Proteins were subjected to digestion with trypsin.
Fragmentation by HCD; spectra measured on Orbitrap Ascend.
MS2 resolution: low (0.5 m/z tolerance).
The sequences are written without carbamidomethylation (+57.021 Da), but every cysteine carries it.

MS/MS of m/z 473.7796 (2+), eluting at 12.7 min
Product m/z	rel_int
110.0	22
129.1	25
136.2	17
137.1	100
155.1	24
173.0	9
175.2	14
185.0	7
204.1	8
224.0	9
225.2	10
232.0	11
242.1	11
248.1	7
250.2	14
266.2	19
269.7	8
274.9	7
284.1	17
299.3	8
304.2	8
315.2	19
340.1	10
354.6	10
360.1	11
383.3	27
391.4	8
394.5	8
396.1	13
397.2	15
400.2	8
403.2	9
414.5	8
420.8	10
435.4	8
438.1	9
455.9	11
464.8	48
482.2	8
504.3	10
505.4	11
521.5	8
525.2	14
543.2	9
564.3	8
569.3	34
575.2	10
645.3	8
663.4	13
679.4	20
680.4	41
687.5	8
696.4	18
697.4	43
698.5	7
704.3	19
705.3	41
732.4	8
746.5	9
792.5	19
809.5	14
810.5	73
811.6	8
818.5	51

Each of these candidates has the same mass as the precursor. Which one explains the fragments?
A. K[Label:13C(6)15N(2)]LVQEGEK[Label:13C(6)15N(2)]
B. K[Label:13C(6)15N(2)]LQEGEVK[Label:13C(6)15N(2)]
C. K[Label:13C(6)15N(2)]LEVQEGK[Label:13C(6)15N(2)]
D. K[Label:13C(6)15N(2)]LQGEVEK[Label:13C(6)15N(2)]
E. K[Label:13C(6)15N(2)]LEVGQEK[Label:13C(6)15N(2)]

K[Label:13C(6)15N(2)]LQGEVEK[Label:13C(6)15N(2)], labeled D.

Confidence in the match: high
Assignments:
mz,ion
155.1,y1
284.1,y2
383.3,y3
569.3,y5
697.4,y6
810.5,y7
250.2,b2
435.4,b4
564.3,b5
663.4,b6
792.5,b7
137.1,y1-H2O
266.2,y2-H2O
679.4,y6-H2O
680.4,y6-NH3
645.3,b6-H2O
464.8,precursor-H2O^2
698.5,y6+i
811.6,y7+i